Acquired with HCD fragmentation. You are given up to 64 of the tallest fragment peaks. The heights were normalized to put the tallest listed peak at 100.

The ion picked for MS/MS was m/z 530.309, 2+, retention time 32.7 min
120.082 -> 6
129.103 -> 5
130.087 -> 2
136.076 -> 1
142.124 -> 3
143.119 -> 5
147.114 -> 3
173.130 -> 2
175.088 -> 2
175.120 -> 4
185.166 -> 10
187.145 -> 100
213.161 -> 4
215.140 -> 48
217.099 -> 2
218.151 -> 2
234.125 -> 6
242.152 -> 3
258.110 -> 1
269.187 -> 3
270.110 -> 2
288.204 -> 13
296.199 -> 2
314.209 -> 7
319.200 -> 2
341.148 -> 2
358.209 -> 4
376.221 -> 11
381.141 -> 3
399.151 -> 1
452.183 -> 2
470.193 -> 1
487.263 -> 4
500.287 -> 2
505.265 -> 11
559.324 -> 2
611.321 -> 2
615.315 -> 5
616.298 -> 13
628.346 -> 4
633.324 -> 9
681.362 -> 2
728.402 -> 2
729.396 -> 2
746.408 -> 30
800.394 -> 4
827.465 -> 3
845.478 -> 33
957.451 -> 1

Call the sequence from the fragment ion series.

The precursor sits at m/z 530.309 with charge 2+, so the neutral mass is 1058.603 Da.

y series, C-terminal residue first, counted from water plus a proton (19.018):
y1 147.114: +128.096 = K
y2 218.151: +71.037 = A
y3 319.200: +101.049 = T
y4 376.221: +57.021 = G
y5 505.265: +129.044 = E
y6 633.324: +128.059 = Q
y7 746.408: +113.084 = L/I
y8 845.478: +99.070 = V
Final y -> MH+: 214.13 = a gap, perhaps L/I + T

For the b series, read from the N-terminus and start from a proton (1.007):
b2 215.140: +214.133 = a gap, perhaps L/I + T
b3 314.209: +99.069 = V

Putting the steps together: <gap 214.133>VLQEGTAK. This is not a full sequence. Leu and Ile weigh the same, so both are written L.

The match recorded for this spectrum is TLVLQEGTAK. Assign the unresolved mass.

214.133 Da is TL, whose residues add up to 214.132.
Peptide mass: 1058.597 Da (calculated).

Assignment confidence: confident
Fragment ions: 147.11 is y1; 218.15 is y2; 319.20 is y3; 376.22 is y4; 505.27 is y5; 633.32 is y6; 746.41 is y7; 845.48 is y8; 215.14 is b2; 314.21 is b3; 129.10 is y1-H2O; 130.09 is y1-NH3; 358.21 is y4-H2O; 615.32 is y6-H2O; 616.30 is y6-NH3; 728.40 is y7-H2O; 827.47 is y8-H2O; 296.20 is b3-H2O; 187.15 is a2; 185.17 is internal LV-CO; 213.16 is internal LV; 242.15 is internal LQ; 258.11 is internal QE